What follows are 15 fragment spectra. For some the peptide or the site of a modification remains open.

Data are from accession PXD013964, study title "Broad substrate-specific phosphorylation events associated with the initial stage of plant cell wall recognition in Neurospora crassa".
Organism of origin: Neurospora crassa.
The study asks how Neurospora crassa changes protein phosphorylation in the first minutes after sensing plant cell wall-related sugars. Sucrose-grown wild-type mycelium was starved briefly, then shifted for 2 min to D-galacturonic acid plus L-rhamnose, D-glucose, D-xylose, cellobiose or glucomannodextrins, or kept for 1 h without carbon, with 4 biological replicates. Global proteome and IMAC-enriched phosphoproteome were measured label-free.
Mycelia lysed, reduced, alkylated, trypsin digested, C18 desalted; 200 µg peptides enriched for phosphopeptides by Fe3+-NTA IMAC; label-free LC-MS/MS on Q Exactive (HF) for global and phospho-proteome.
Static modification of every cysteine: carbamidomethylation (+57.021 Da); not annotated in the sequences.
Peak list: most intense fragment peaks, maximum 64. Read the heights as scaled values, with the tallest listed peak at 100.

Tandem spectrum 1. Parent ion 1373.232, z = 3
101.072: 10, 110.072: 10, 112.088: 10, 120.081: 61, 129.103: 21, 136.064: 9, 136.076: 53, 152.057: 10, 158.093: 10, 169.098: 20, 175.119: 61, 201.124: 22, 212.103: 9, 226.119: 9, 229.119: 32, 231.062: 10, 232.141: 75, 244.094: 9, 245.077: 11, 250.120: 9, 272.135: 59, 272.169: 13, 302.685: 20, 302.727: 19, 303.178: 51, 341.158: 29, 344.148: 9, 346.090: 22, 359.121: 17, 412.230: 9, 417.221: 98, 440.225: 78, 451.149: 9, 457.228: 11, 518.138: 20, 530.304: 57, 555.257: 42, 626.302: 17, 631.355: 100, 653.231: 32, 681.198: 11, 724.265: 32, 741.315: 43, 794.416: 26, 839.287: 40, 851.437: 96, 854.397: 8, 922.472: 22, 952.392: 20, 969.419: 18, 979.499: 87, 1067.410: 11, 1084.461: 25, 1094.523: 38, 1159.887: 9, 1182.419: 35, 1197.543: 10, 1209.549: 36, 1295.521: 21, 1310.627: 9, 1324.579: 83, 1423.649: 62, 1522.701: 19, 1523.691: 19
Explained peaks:
y1 +R 175.119
y2 +G 232.141
y3 +A 303.178
y4 +N 417.221
y5 +L 530.304
y6 +T 631.355
y7 +Y 794.416
y8 +G 851.437
y9 +A 922.472
y10 +G 979.499
y11 +D 1094.523
y12 +D 1209.549
y13 +D 1324.579
y14 +V 1423.649
y15 +V 1522.701
b2 +RD 272.135
b5 +S(ph)VD 653.231
b6 +A 724.265
b7 +D 839.287
b8 +L 952.392
b9 +D 1067.410
b10 +D 1182.419
b11 +L 1295.521
y1-NH3 158.093
b3-H3PO4 341.158
b4-H3PO4 440.225
b5-H3PO4 555.257
b7-H3PO4 741.315
b8-H3PO4 854.397
b9-H3PO4 969.419
b10-H3PO4 1084.461
b11-H3PO4 1197.543
b12-H3PO4 1310.627
internal DL-CO 201.124
internal DL 229.119
internal DD 231.062
internal EN 244.094
internal DE 245.077
internal DLD 344.148
internal DDD 346.090
internal DEN 359.121
internal YGDD 451.149
internal LDDL 457.228
immonium R-NH3 112.088
immonium F 120.081
immonium Y 136.076
y15 isotope 1523.691
Potential peptides:
1) RDS(ph)VDADLDDLLDENYGDDDDFVVDDDGAGYTLNAGR picked at isotope +2 (98%)

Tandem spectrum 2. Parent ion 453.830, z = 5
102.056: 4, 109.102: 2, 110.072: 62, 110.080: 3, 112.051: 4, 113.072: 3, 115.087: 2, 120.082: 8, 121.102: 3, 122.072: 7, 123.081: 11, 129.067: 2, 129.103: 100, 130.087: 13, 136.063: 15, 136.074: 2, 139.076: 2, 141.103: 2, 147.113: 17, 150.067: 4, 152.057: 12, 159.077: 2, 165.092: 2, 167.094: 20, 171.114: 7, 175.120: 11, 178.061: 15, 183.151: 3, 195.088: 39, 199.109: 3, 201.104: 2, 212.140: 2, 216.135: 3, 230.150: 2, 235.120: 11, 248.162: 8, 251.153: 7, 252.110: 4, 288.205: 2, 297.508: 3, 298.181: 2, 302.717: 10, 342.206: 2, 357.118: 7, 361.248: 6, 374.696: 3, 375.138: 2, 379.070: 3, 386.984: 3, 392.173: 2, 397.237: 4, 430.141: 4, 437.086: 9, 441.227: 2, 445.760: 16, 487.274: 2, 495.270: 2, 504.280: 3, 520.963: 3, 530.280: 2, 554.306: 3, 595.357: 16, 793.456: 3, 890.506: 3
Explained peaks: no ion series assigned
Potential peptides: unassigned

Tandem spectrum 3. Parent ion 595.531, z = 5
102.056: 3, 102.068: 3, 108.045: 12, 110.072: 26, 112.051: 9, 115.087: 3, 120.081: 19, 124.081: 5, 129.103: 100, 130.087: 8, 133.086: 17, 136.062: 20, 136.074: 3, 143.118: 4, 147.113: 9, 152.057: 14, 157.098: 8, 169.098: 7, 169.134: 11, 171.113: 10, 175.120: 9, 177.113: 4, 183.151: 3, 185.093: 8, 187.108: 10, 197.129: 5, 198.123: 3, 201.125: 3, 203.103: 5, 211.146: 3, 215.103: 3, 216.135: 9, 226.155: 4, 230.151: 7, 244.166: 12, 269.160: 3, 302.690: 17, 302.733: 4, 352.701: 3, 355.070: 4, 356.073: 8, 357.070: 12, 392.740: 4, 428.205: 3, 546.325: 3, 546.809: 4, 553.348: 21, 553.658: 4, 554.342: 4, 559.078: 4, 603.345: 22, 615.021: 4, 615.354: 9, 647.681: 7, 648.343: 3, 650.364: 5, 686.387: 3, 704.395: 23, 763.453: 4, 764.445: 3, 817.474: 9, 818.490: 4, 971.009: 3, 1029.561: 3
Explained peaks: no ion series assigned
Potential peptides: unknown

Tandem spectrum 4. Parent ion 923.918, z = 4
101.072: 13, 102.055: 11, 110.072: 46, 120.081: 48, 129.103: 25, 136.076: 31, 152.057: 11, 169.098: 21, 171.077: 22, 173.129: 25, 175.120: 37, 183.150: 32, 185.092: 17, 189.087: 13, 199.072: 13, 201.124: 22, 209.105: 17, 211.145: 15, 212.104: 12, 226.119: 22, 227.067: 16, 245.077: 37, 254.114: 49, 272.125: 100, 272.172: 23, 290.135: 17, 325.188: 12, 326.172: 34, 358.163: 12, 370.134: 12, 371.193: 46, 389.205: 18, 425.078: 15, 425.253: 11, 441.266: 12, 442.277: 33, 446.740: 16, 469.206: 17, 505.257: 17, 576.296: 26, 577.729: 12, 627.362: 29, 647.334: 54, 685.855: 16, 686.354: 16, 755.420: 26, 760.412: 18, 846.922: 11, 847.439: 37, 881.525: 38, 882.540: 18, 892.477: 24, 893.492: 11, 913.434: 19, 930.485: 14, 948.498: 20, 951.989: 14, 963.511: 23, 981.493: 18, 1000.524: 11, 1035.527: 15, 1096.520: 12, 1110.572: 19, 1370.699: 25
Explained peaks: no ion series assigned
Potential peptides: unknown

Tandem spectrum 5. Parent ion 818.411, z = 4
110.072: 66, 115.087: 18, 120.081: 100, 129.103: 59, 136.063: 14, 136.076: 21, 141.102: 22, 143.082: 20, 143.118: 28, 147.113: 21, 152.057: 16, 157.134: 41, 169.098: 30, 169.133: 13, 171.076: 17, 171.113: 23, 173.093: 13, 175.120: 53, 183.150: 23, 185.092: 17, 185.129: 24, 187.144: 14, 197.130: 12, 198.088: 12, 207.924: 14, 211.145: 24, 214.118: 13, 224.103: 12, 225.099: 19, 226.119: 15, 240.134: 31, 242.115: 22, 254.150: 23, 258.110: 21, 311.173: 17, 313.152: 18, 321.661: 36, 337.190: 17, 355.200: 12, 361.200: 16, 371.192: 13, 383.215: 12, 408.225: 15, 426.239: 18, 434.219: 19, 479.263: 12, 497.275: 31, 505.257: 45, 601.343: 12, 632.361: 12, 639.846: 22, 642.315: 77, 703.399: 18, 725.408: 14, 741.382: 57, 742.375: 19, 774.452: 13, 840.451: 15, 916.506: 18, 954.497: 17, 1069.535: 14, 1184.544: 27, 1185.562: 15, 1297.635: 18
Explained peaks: no ion series assigned
Potential peptides: no confident match

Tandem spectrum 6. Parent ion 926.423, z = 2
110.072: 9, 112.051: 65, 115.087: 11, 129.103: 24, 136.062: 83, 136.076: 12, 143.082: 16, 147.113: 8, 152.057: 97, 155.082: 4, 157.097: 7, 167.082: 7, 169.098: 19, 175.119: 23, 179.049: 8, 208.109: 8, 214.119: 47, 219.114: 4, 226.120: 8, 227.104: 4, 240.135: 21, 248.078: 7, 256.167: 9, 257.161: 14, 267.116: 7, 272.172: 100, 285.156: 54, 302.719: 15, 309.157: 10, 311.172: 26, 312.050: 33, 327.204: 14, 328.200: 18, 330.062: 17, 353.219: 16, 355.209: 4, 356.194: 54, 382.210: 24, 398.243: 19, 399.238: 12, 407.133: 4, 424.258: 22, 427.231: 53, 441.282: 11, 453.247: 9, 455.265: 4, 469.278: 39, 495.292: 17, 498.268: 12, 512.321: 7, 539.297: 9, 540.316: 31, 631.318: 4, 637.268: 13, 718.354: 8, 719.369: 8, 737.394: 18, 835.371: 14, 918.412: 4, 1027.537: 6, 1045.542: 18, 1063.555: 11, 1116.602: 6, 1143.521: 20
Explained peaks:
y1 +R 175.119
y2 +P 272.172
y5 +PST(ph) 637.268
y7 +PT 835.371
b2 +AA 143.082
b3 +A 214.119
b4 +A 285.156
b5 +A 356.194
b6 +A 427.231
b7 +L 540.316
y3-H3PO4 355.209
y5-H3PO4 539.297
y7-H3PO4 737.394
y8-H3PO4 918.412
y10-H3PO4 1143.521
a2 115.087
a4 257.161
a5 328.200
a6 399.238
a7 512.321
internal AAL 256.167
internal AAAL 327.204
internal ALAP 353.219
internal PQT(ph) 407.133
Potential peptides:
1) AAAAAALAPQT(ph)PTPST(ph)PR (85%)
2) AAAAAALAPQT(ph)PTPS(ph)TPR (10%)
Positional isomers that this scan does not fully resolve.

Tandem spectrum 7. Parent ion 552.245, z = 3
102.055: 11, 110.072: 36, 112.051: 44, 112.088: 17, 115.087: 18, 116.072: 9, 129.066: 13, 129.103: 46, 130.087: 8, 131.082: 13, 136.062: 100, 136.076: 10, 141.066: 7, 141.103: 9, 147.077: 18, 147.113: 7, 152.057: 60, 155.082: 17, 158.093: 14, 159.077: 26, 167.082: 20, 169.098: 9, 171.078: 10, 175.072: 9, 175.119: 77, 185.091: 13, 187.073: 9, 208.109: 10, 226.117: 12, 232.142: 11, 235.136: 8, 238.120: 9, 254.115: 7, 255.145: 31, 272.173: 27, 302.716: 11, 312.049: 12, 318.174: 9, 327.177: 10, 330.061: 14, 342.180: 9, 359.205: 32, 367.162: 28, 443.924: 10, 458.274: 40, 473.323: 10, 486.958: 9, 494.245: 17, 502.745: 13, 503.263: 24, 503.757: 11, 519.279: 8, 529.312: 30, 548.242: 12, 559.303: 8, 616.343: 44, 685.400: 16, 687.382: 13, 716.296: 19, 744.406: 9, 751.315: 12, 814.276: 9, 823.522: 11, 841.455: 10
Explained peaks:
y1 +R 175.119
y2 +P 272.173
y3 +S 359.205
y4 +V 458.274
y5 +A 529.312
y6 +S 616.343
y7 +A 687.382
y8 +G 744.406
y9 +P 841.455
b2 +SS 175.072
b7 814.276
y1-NH3 158.093
y2-NH3 255.145
y3-NH3 342.180
b7-H3PO4 716.296
a2 147.077
internal PGA 226.117
immonium R-NH3 112.088
Potential peptides:
1) SSS(ph)NRSDPGASAVSPR (45%)
2) SSSNRS(ph)DPGASAVSPR (30%)
3) SS(ph)SNRSDPGASAVSPR (10%)
4) S(ph)SSNRSDPGASAVSPR (10%)
Positional isomers that this scan does not fully resolve.

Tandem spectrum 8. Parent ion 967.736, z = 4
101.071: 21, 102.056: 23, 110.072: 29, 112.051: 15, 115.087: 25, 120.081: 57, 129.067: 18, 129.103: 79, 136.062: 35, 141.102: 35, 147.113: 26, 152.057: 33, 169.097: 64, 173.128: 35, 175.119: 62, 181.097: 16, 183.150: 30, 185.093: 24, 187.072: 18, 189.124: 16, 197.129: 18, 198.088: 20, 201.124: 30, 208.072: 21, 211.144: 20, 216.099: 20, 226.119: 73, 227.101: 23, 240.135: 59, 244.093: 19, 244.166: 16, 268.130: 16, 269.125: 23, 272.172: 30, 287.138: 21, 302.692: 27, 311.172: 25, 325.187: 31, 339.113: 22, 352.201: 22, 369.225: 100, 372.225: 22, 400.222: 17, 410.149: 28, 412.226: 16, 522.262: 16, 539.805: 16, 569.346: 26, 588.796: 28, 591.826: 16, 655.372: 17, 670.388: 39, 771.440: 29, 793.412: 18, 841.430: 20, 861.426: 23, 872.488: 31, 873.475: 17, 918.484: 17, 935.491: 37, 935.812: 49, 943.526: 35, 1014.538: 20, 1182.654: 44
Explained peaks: no ion series assigned
Potential peptides: none found

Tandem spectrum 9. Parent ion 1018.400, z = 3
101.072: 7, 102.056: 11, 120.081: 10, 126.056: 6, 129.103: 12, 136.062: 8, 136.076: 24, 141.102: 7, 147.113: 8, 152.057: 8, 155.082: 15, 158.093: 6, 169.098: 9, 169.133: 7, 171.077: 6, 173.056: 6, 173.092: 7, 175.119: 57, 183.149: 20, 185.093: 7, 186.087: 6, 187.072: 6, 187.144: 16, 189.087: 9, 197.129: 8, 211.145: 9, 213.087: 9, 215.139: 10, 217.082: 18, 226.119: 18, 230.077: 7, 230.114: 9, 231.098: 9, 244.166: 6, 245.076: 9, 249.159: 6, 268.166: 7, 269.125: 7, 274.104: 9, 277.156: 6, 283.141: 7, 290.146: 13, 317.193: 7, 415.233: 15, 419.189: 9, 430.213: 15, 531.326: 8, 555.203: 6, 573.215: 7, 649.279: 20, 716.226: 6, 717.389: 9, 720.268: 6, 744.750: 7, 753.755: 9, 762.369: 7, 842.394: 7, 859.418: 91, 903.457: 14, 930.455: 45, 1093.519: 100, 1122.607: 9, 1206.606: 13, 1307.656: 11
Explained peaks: no ion series assigned
Potential peptides: not identified

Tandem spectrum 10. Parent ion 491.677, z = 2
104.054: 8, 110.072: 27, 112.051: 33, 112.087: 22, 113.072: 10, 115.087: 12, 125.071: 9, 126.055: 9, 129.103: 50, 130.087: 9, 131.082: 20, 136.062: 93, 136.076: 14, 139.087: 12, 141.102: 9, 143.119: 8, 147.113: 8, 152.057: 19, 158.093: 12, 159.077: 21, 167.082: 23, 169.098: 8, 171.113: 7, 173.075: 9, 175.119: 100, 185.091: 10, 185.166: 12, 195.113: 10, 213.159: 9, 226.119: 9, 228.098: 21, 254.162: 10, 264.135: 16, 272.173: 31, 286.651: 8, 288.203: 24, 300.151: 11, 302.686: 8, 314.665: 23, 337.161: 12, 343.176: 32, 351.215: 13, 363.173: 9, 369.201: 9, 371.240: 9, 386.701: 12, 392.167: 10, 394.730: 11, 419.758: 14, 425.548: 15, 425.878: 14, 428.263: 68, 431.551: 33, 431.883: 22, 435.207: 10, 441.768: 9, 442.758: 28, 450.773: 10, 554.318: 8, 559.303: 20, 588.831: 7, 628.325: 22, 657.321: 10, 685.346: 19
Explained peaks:
y1 +R 175.119
y2 +L 288.203
b2 +TG 159.077
y1-NH3 158.093
y3-H3PO4 371.240
y4-H3PO4 428.263
y5-H3PO4 559.303
y7-H3PO4(2+) 392.167
b3-H3PO4 228.098
a2 131.082
immonium M 104.054
immonium R-NH3 112.087
Potential peptides:
1) TGS(ph)MGT(ph)LR (95%)

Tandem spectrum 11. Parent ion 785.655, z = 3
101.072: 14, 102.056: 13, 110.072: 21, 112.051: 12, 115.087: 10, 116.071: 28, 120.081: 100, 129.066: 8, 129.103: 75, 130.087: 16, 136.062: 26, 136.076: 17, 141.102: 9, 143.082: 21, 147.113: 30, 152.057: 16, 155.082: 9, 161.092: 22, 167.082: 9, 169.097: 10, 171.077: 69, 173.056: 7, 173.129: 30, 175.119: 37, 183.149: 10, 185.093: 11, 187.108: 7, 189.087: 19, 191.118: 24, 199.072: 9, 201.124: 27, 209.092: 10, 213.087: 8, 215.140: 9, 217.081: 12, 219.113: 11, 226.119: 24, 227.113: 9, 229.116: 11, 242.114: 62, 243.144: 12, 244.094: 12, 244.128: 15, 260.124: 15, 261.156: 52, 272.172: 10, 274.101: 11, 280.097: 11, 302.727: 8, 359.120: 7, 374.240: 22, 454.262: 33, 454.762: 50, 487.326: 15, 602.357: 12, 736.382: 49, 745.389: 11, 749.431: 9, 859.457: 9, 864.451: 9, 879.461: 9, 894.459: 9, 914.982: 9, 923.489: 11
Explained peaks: no ion series assigned
Potential peptides: none found

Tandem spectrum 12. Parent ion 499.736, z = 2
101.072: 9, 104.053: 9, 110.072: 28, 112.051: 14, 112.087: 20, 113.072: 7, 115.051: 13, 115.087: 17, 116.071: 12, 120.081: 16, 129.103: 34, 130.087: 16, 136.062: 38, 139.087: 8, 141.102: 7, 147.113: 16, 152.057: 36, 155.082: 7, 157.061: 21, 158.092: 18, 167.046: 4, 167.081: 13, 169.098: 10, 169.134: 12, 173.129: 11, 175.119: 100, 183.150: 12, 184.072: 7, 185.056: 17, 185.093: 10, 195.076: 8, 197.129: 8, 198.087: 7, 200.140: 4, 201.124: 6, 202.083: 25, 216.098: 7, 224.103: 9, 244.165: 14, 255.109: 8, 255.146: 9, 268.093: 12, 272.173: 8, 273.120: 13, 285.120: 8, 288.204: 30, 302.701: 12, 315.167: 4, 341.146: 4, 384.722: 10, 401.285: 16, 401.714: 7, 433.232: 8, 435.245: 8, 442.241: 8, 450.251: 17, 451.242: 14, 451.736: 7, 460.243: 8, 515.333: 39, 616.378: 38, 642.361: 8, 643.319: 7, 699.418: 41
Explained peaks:
y1 +R 175.119
y2 +L 288.204
y3 +I 401.285
y4 +N 515.333
y5 +T 616.378
b2 +SN 202.083
y1-NH3 158.092
y6-H3PO4 699.418
b2-H2O 184.072
b2-NH3 185.056
b3-H3PO4 285.120
immonium R-NH3 112.087
Potential peptides:
1) SNT(ph)TNILR (95%)

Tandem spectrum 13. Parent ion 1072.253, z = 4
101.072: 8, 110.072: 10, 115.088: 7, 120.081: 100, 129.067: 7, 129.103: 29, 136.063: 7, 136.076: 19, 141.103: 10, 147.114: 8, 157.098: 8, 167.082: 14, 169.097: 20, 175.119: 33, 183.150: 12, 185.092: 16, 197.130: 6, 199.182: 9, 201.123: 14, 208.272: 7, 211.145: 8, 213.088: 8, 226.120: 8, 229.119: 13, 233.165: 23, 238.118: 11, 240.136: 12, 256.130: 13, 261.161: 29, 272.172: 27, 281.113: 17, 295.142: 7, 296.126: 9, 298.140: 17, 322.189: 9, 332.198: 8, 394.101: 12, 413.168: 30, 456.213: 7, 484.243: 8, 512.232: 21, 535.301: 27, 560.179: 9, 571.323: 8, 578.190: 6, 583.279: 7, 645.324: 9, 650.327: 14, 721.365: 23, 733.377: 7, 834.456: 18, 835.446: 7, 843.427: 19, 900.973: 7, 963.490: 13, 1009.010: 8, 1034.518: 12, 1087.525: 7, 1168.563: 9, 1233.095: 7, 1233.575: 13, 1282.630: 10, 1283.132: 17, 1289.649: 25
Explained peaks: no ion series assigned
Potential peptides: no confident match

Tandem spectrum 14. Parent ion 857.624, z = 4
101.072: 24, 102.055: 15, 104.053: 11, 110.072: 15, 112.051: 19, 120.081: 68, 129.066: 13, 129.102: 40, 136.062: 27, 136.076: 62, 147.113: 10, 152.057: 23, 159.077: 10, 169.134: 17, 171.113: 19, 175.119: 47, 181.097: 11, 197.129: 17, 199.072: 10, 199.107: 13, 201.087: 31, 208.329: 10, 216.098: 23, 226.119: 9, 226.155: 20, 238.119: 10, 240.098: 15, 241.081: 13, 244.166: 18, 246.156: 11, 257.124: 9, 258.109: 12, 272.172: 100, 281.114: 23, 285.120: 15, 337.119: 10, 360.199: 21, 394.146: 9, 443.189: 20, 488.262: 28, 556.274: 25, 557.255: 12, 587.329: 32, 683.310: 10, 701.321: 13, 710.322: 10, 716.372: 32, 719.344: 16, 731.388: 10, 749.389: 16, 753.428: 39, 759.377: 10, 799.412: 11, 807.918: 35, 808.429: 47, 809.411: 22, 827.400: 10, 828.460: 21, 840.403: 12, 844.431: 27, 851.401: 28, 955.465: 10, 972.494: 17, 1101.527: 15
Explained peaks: no ion series assigned
Potential peptides: unidentified

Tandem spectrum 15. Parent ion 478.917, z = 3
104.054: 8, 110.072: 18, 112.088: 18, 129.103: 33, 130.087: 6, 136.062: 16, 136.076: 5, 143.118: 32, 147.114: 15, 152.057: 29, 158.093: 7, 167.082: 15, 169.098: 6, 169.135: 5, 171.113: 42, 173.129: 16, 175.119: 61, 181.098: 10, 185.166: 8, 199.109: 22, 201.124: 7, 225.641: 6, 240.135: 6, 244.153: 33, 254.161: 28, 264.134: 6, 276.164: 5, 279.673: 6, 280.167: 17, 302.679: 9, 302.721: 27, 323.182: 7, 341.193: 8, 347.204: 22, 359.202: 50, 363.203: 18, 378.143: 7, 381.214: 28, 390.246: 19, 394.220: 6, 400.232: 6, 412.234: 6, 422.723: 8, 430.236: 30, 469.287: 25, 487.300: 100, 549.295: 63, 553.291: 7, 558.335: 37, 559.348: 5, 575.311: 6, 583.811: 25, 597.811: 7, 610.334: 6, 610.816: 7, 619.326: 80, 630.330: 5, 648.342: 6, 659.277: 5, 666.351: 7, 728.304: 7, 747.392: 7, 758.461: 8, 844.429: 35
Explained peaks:
y1 +K 147.114
y3 +SR 390.246
y4 +P 487.300
y4(2+) 244.153
y5 +A 558.335
y5(2+) 279.673
y7 +SI 758.461
b3 +T(ph)PV 378.143
y1-H2O 129.103
y1-NH3 130.087
y4-H2O 469.287
b2-H3PO4 181.098
b3-H3PO4 280.167
b4-H3PO4 381.214
b6-H2O 659.277
b7-H3PO4 666.351
internal PSR-H2O 323.182
internal PSR 341.193
internal APSR 412.234
immonium R-NH3 112.088
y5 isotope 559.348
Potential peptides:
1) T(ph)PVTPTSIAPSRK (65%)
2) TPVT(ph)PTSIAPSRK (30%)
Positional isomers that this scan does not fully resolve.